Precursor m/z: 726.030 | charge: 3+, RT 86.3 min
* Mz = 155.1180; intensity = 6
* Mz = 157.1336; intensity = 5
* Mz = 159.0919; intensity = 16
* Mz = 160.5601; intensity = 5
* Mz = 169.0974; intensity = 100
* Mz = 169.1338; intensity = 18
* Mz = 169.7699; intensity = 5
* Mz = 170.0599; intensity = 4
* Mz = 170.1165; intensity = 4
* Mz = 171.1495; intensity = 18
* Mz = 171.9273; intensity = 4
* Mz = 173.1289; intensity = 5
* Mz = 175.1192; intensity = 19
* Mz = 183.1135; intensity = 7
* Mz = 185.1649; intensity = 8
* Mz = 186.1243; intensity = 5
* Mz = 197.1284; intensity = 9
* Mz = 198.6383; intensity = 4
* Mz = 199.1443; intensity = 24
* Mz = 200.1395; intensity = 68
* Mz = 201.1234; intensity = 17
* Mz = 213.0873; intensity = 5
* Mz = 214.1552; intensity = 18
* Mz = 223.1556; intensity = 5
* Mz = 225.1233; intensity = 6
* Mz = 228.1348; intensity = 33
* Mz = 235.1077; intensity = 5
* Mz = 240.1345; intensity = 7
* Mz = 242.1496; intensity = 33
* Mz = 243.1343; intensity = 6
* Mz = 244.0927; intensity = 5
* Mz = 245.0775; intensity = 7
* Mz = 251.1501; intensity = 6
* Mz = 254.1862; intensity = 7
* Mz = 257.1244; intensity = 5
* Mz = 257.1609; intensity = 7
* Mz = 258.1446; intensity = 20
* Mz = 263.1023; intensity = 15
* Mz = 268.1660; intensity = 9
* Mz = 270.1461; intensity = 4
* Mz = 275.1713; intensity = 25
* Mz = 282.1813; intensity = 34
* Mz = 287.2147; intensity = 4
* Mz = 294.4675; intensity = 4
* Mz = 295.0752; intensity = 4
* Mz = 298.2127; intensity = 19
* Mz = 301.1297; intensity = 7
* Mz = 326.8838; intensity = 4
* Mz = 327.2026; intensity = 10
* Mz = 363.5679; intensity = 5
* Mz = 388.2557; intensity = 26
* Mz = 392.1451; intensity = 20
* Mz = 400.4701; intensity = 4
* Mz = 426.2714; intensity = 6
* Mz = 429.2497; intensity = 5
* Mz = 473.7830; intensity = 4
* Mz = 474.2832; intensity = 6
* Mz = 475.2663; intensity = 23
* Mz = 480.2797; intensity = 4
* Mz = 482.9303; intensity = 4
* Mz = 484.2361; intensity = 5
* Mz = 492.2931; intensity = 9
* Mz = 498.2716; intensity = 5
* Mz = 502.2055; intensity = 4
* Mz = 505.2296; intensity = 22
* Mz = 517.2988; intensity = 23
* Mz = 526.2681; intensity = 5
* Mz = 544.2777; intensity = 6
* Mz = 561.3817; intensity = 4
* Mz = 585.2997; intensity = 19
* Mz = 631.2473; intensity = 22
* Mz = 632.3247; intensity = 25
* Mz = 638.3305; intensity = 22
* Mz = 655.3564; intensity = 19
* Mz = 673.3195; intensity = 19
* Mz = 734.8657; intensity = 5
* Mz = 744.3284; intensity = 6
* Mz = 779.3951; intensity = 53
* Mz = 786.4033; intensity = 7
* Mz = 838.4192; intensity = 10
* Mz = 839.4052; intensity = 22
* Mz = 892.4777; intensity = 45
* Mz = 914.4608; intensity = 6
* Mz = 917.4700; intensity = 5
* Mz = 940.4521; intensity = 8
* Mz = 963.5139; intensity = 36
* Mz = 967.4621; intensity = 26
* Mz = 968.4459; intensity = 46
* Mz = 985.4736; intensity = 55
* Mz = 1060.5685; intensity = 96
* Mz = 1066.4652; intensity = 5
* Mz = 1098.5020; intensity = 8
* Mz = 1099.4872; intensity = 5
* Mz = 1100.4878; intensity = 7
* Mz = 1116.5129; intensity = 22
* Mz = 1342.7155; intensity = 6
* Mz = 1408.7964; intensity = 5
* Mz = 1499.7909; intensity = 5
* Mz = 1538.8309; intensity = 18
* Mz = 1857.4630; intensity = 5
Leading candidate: QILHYSNEMPAIFDELQK (0.99)
PTMs: none | Formula: C98H150N24O30S | Cleavages seen: 12 of 17 | Order not fixed by the main ion series: Q1-I2, L3-H4, S6-E8, Q17-K18
Fragment matches: 169.0974 internal-PA, 214.1552 a2, 223.1556 internal-LH-28, 225.1233 b2-17, 235.1077 internal-FD-28, 242.1496 b2, 243.1343 internal-EL, 244.0927 internal-NE, 245.0775 internal-DE, 251.1501 internal-LH, 257.1609 y2-18, 258.1446 y2-17, 263.1023 internal-FD, 275.1713 y2, 282.1813 internal-PAI, 301.1297 internal-HY, 388.2557 y3, 392.1451 internal-FDE, 429.2497 internal-PAIF, 474.2832 b4-18, 475.2663 b4-17, 484.2361 b8-18^2, 492.2931 b4, 502.2055 internal-HYSN, 505.2296 internal-IFDE, 517.2988 y4, 544.2777 internal-PAIFD, 632.3247 y5, 638.3305 b5-17, 655.3564 b5, 673.3195 internal-PAIFDE, 779.3951 y6, 838.4192 b7-18, 839.4052 b7-17, 892.4777 y7, 963.5139 y8, 967.4621 b8-18, 968.4459 b8-17, 985.4736 b8, 1060.5685 y9, 1098.5020 b9-18, 1099.4872 b9-17, 1100.4878 b9-17 iso1, 1116.5129 b9

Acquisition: Peptides were produced with trypsin as the protease. The measurements were made on Q Exactive.